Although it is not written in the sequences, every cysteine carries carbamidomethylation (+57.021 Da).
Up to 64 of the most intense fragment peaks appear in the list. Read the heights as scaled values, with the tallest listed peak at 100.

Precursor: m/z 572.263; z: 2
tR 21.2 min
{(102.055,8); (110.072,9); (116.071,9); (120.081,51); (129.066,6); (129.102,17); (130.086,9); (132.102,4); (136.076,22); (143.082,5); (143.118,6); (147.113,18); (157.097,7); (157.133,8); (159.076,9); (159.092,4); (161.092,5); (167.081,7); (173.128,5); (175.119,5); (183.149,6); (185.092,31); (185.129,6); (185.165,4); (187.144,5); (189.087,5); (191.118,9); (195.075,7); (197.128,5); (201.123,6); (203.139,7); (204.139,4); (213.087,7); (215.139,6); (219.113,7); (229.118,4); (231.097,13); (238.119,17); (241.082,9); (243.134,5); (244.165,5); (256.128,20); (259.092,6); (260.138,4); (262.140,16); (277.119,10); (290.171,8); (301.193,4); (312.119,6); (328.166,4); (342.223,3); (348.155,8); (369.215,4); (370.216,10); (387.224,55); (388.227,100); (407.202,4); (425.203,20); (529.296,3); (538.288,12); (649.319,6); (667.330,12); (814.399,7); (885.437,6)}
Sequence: EEAFEIYDK [secure, 99%]
Modifications: none
Formula: C52H74N10O19
Calculated monoisotopic mass: 1142.5132 Da
Intensity explained: 35%
Cleavages seen: 7 of 8
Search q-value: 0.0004
Protein match: Clathrin heavy chain (CHC1, P22137)
Position in protein: 1072-1080
Species: Saccharomyces cerevisiae
Neutral mass: 1142.511 Da
Fragment matches: 147.113 [y1]; 262.140 [y2]; 425.203 [y3]; 538.288 [y4]; 667.330 [y5]; 814.399 [y6]; 885.437 [y7]; 259.092 [b2]; 129.102 [y1-H2O]; 130.086 [y1-NH3]; 649.319 [y5-H2O]; 241.082 [b2-H2O]; 312.119 [b3-H2O]; 102.055 [a1]; 231.097 [a2]; 348.155 [int EAF]; 120.081 [F immonium]; 136.076 [Y immonium]

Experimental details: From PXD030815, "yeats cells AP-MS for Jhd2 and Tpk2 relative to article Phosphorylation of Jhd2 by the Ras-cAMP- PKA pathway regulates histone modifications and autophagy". Sample species: Saccharomyces cerevisiae. The protein sample was treated with trypsin for digestion. Fragment spectra were generated by HCD and measured on Q Exactive HF.